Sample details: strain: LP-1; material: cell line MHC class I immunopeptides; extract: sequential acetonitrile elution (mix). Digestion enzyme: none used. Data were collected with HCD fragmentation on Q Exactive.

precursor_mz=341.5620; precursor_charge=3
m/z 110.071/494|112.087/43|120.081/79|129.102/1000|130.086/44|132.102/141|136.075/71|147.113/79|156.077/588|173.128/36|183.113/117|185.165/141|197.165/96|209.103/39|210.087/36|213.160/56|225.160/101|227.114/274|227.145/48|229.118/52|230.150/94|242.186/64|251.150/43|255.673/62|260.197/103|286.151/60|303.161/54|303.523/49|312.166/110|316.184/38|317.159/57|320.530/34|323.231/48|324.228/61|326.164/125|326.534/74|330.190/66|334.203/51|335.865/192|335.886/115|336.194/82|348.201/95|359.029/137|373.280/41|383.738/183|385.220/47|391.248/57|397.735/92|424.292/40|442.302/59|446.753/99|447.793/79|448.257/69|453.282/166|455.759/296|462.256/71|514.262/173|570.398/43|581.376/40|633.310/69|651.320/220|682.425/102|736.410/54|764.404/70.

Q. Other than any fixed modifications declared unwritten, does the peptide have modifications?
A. No.

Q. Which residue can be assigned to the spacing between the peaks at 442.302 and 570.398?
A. The separation is 128.096, consistent with lysine (K) at residue mass 128.095.

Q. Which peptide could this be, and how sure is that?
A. KLVTKIIAH, very strong

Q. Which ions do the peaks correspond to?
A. 110.071 -> imm H, 156.077 -> y1, 209.103 -> y2-H2O, 225.160 -> b2-NH3, 227.114 -> y2, 227.145 -> y4(2+), 242.186 -> b2, 324.228 -> b3-NH3, 335.886 -> precursor-NH3(3+), 391.248 -> y7(2+), 424.292 -> b4-H2O, 442.302 -> b4, 447.793 -> y8(2+), 453.282 -> y4, 570.398 -> b5, 581.376 -> y5, 682.425 -> y6

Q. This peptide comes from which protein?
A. Leucyl-cystinyl aminopeptidase (LNPEP, Q9UIQ6), residues 456 to 464.

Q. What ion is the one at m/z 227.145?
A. The m/z 227.145 peak is y4(2+), meaning the last 4 residues (IIAH), charge 2+.

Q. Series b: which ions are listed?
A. b2, b4 and b5.